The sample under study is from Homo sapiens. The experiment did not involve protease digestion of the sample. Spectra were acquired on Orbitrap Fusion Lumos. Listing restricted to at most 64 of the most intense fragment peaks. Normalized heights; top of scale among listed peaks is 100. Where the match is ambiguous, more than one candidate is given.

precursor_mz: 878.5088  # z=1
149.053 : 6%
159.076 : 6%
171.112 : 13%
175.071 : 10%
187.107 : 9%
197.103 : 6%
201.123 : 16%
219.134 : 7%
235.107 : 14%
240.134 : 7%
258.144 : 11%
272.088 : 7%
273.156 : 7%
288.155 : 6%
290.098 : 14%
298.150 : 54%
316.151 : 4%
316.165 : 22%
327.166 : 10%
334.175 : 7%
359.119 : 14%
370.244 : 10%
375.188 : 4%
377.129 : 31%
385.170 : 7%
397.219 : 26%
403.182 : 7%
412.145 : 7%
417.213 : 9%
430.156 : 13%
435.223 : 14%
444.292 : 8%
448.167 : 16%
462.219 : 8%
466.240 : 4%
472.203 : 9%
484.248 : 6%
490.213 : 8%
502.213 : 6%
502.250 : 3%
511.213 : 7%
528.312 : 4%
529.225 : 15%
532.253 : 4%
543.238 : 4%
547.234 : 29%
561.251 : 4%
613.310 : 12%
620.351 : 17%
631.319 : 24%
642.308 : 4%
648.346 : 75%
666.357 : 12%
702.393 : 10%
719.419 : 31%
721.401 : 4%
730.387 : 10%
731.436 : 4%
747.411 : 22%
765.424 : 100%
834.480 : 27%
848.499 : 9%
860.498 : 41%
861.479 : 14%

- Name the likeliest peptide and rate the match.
  FSVTGRVL
Confidence: 95%

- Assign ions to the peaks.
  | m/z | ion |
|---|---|
| 235.107 | b2 |
| 240.134 | int(VTG-H2O) |
| 258.144 | int(VTG) |
| 288.155 | int(SVT) |
| 334.175 | b3 |
| 417.213 | b4-H2O |
| 435.223 | b4 |
| 444.292 | y4 |
| 528.312 | y5-NH3 |
| 620.351 | a6 |
| 631.319 | b6-NH3 |
| 648.346 | b6 |
| 719.419 | a7 |
| 730.387 | b7-NH3 |
| 731.436 | y7 |
| 747.411 | b7 |
| 860.498 | precursor-H2O |
| 861.479 | precursor-NH3 |

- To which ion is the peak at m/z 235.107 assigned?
  m/z 235.107 corresponds to b2, i.e. the first 2 residues (FS), charge 1+.

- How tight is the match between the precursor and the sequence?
  theoretical_mz=878.5094; error=-0.7 ppm.

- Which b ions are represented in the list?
  b2, b3, b4, b6 and b7.

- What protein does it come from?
  BOS complex subunit NOMO1 (NOMO1, Q15155), residues 329 to 336; the same sequence is also encoded elsewhere (other genes: 2).